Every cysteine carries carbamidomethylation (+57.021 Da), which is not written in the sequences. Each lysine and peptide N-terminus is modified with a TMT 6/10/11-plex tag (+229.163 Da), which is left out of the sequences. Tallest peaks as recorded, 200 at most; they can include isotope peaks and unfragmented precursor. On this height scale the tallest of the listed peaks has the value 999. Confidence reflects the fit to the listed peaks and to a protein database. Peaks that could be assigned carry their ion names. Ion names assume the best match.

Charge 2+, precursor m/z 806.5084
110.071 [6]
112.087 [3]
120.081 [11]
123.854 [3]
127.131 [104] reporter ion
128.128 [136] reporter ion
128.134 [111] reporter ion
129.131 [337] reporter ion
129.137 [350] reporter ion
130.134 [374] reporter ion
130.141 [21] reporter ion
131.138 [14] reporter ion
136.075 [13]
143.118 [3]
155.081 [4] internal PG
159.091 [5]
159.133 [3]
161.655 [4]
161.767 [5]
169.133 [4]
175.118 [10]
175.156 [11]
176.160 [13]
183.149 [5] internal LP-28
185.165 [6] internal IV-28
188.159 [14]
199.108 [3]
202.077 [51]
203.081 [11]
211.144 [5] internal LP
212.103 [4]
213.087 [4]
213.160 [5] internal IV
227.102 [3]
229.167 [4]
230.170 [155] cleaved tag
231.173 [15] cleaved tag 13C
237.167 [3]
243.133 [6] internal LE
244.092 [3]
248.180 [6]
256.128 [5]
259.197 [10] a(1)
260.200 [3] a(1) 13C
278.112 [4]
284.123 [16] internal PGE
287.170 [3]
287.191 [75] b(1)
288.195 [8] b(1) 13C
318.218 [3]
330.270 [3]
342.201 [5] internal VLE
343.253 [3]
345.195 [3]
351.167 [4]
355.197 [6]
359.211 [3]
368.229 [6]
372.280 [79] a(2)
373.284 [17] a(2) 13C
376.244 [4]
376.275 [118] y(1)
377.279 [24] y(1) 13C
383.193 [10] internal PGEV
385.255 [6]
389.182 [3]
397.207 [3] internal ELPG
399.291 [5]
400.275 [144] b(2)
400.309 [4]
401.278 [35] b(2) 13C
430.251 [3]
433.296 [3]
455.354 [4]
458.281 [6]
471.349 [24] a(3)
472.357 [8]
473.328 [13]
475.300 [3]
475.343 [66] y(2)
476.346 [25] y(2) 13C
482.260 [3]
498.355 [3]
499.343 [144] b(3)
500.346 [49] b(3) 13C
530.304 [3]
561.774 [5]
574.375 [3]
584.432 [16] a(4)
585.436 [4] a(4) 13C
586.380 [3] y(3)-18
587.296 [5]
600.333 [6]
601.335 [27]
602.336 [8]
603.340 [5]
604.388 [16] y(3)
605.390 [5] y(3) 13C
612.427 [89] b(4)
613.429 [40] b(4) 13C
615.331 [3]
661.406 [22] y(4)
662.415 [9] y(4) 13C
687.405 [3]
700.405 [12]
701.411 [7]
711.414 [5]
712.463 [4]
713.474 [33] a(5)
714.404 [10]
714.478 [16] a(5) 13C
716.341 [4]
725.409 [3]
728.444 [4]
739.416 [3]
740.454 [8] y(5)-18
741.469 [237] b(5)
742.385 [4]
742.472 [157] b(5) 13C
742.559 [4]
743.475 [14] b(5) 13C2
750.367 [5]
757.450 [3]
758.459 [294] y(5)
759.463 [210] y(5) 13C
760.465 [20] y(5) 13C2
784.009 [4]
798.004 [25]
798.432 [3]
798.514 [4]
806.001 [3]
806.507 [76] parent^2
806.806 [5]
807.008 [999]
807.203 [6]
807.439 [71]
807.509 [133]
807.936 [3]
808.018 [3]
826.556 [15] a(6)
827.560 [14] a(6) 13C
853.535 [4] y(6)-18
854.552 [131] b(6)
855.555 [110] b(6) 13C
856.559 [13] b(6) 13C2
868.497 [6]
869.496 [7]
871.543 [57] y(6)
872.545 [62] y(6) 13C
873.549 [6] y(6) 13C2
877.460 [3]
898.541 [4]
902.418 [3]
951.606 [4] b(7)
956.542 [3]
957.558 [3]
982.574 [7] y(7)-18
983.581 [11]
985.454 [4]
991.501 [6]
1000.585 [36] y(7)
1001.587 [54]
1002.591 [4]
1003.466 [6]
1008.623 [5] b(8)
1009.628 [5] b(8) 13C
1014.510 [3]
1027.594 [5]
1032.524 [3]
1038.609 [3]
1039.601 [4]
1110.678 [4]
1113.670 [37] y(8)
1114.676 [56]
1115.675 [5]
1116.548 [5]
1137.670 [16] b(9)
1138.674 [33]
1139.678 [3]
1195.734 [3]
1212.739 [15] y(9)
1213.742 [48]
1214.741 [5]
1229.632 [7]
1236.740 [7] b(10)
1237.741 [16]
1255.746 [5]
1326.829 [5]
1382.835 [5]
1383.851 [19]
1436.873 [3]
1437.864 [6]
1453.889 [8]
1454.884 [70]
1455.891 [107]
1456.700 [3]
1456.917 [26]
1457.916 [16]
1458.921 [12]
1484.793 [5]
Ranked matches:
  GIVLELPGEVK - 99%
Molecular formula: C69[13C]8H132N14[15N]2O20
Calculated mass: 1611.0013 Da
Intensity explained: 65%
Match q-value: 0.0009
Protein match: Large ribosomal subunit protein uL6 (rplF, A0A1Z3W7M0)
Location: 112-122
Neutral mass: 1611.002 Da
Termini: one end was not made by the enzyme
Stretches of unproven order: none

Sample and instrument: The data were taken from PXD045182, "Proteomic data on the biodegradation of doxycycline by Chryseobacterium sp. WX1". The sample under study is from Chryseobacterium sp. P567. Sample details: strain: WX1; material: cells; time: 24 h; medium: doxycycline degradation medium. The protease here was trypsin. Mass spectrometer Orbitrap Exploris 480, fragmentation HCD.